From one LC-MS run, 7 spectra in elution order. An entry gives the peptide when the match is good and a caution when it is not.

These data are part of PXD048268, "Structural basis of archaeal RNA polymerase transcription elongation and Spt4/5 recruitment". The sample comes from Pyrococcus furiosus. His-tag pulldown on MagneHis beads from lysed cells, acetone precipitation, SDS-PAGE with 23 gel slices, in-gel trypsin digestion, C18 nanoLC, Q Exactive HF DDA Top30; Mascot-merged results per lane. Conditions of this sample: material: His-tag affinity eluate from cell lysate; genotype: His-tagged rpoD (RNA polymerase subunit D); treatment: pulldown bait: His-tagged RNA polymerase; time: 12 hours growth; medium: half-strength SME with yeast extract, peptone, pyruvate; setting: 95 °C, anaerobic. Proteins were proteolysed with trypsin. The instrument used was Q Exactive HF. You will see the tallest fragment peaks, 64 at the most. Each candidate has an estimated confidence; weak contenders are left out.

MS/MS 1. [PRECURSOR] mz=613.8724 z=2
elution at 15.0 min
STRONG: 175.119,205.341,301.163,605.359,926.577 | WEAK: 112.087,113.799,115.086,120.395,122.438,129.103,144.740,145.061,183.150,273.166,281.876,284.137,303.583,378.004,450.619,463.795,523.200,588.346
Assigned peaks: 175.119 (y1 +R) | 588.346 (y5) | 926.577 (y8 +PLK) | 463.795 (y8 2+) | 145.061 (b2 +SG) | 301.163 (b3 +R) | 284.137 (b3-NH3) | 273.166 (a3) | 605.359 (precursor-NH3 2+) | 112.087 (imm. R-NH3)
Match: SGRPLKTLAQR (very likely, 90%)
Order not shown by the fragments: S1-G2, P4-K6, T7-Q10

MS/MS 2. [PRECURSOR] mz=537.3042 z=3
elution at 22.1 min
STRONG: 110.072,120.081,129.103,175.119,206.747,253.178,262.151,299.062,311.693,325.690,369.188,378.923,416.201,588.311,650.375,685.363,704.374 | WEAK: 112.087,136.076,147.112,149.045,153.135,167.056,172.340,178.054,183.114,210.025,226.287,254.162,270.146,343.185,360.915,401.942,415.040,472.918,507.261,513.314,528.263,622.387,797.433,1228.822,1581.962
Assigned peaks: 175.119 (y1 +R) | 588.311 (y6) | 685.363 (y7 +P) | 343.185 (y7 2+) | 513.314 (b5) | 650.375 (b6 +H) | 325.690 (b6 2+) | 110.072 (imm. H) | 112.087 (imm. R-NH3) | 120.081 (imm. F)
Match: GRVLSHFKPGDLGAR (very likely, 90%)
Order not shown by the fragments: G1-S5, F7-K8, G10-A14

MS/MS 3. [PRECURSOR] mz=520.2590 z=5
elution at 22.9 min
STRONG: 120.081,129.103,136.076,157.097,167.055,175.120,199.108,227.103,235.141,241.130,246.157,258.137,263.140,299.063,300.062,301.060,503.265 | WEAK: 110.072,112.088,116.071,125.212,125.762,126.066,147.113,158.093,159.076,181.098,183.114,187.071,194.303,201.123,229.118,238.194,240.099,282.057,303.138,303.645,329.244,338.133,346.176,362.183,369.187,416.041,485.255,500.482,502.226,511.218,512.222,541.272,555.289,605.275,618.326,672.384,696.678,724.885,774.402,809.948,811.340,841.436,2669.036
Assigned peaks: 175.120 (y1 +R) | 246.157 (y2 +A) | 181.098 (y3 2+ +D) | 605.275 (y5 +PM(+15.99)) | 303.138 (y5 2+) | 841.436 (y14 2+) | 157.097 (b2 +VG) | 158.093 (y1-NH3) | 541.272 (y5-CH4SO) | 129.103 (a2) | 110.072 (imm. H) | 112.088 (imm. R-NH3) | 120.081 (imm. F) | 136.076 (imm. Y)
Match: VGEPEFQEPHGQRKPLYPM(+15.99)DAR (very likely, 90%)
Protein match: DNA-directed RNA polymerase subunit beta (PF1564, Q8U0M3)
Order not shown by the fragments: V1-G2, E3-E8, P9-Y17, P18-M19

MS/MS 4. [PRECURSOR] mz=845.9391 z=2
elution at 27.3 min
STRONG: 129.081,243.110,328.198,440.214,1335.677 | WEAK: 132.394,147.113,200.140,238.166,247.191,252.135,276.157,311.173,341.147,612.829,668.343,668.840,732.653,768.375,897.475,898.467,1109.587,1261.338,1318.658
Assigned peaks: 147.113 (y1 +K) | 276.157 (y2 +E) | 768.375 (y6) | 1109.587 (y9 +NVK) | 1335.677 (y11 +PE) | 668.343 (y11 2+) | 243.110 (b3 +GAN) | 1318.658 (y11-NH3) | 341.147 (internal-PEN) | 440.214 (internal-PENV) | 668.840 (y11 2+ M+1)
Match: GANLPENVKSELYEK (very likely, 90%)
Protein match: DNA-directed RNA polymerase subunit Rpo1C (rpo1C, Q8U0M5)
Order not shown by the fragments: G1-N3, P5-E6, N7-K9, S10-Y13

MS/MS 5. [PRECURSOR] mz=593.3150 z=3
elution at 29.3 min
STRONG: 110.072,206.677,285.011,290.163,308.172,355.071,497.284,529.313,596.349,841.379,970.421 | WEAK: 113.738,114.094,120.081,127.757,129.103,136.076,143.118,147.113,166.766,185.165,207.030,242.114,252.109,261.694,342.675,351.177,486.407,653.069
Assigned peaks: 147.113 (y1 +K) | 497.284 (y4 +HNV) | 596.349 (y5 +V) | 308.172 (b3 +GLH) | 841.379 (b8) | 970.421 (b9 +E) | 129.103 (y1-H2O) | 290.163 (b3-H2O) | 143.118 (a2) | 242.114 (internal-PSG) | 252.109 (internal-HN) | 351.177 (internal-VHN) | 110.072 (imm. H) | 136.076 (imm. Y)
Match: GLHPSGYEEVLVHNVK (very likely, 90%)
Protein match: Large ribosomal subunit protein eL32 (rpl32e, Q9HH82)
Order not shown by the fragments: G1-H3, P4-E8, V10-L11, H13-V15

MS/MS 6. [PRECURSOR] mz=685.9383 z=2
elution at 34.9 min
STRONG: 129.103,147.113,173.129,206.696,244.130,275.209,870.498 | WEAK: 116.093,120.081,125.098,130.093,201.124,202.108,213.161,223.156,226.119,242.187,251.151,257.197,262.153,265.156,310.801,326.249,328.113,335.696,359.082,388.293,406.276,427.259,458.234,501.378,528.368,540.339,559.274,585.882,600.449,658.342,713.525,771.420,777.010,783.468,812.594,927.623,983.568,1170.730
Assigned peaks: 147.113 (y1 +K) | 275.209 (y2 +K) | 388.293 (y3 +L) | 501.378 (y4 +I) | 600.449 (y5 +V) | 713.525 (y6 +L) | 812.594 (y7 +V) | 927.623 (y8 +D) | 528.368 (y9 2+ +K) | 1170.730 (y10 +D) | 585.882 (y10 2+) | 201.124 (b2 +SL) | 559.274 (b5 +DKD) | 658.342 (b6 +V) | 771.420 (b7 +L) | 870.498 (b8 +V) | 983.568 (b9 +I) | 129.103 (y1-H2O) | 257.197 (y2-H2O) | 173.129 (a2) | 213.161 (internal-VL) | 242.187 (internal-LK) | 244.130 (internal-DK) | 427.259 (internal-DVLV)
Match: SLDKDVLVILKK (near certain, 99%)
Protein match: Putative snRNP Sm-like protein (PF1542, Q8U0P4)
Order not shown by the fragments: S1-L2

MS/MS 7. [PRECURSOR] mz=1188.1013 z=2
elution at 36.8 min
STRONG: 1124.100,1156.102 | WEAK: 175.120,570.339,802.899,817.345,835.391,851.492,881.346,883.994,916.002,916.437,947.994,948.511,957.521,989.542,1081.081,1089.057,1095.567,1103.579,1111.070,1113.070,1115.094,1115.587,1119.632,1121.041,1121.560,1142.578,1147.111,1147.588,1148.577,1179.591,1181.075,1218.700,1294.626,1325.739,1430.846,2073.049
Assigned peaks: 175.120 (y1 +R) | 989.542 (y9) | 947.994 (y17 2+) | 881.346 (b7) | 1119.632 (y11-CH4SO) | 1218.700 (y12-CH4SO) | 1430.846 (y14-CH4SO) | 817.345 (b7-CH4SO) | 1156.102 (precursor-CH4SO 2+) | 1179.591 (precursor-NH3 2+)
Match: FGEM(+15.99)ERDVLVGHGAAM(+15.99)LLIER (toss-up, 60%)